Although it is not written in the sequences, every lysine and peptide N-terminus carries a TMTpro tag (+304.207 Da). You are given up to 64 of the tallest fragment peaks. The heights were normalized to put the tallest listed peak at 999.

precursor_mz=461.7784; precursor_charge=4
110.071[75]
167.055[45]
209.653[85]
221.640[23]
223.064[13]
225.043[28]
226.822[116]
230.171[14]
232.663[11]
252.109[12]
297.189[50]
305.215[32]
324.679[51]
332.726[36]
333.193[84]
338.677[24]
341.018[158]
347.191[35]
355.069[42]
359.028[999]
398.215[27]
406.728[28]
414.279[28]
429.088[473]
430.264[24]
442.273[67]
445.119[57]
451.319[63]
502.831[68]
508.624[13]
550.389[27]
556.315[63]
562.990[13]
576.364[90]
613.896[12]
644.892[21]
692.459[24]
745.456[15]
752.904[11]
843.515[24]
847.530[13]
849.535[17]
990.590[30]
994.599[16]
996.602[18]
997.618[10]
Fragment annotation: 332.726 [y3 2+ +GKR], 502.831 [y6 2+ +LLN], 576.364 [y7 2+ +F], 644.892 [y8 2+ +H], 430.264 [y8 3+], 442.273 [b1 +H], 221.640 [b1 2+], 556.315 [b2 +N], 347.191 [b3 2+ +H], 338.677 [b3-NH3 2+], 414.279 [a1], 110.071 [imm. H], 305.215 [tag ion]
Leading candidate: HNHFLLNGKR
ID confidence: 0.98
Mods: only the fixed ones
Share of listed intensity explained: 18%
Cleavages seen: 5 of 9
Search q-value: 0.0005
Taxon: Bdellovibrio bacteriovorus

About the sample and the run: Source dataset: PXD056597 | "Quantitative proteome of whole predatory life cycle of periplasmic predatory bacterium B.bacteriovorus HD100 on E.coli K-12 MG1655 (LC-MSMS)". Sample species: Bdellovibrio bacteriovorus HD100. Sample conditions: strain: HD100 and K-12 MG1655; material: cell pellet; genotype: wild type; medium: Ca/HEPES buffer. The peptides come from proteins digested with trypsin. For these measurements the instrument was Orbitrap Fusion Lumos.